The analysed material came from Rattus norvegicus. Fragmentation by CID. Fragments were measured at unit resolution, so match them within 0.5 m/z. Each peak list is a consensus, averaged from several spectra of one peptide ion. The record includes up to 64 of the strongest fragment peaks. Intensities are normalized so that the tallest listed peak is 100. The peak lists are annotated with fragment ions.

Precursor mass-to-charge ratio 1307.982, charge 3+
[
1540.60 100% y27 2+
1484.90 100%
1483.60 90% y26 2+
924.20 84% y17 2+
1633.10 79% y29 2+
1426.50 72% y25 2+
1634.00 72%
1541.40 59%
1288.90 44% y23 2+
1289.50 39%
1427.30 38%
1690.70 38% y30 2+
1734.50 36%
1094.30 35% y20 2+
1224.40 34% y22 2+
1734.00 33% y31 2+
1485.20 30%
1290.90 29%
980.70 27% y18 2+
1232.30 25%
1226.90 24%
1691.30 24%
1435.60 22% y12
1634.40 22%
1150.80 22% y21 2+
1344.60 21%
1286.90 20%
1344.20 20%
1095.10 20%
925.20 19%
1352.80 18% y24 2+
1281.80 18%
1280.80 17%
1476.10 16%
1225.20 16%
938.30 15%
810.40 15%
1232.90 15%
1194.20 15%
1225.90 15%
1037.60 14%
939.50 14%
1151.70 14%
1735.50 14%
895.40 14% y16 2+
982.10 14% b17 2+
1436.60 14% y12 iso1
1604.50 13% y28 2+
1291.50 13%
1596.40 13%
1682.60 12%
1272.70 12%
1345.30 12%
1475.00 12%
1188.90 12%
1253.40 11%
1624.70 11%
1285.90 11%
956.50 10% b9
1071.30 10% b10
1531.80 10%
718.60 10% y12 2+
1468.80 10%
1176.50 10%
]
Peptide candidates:
1. LDLNSDGQLDFQEFLNLIGGLAIAC[Carbamidomethyl]HESFLQTSQK (0.99)
Modified residues: carbamidomethylation on C25
Organism: Rattus norvegicus
Order not shown by the fragments: L1-N4, N16-L17, G20-I23, A24-K35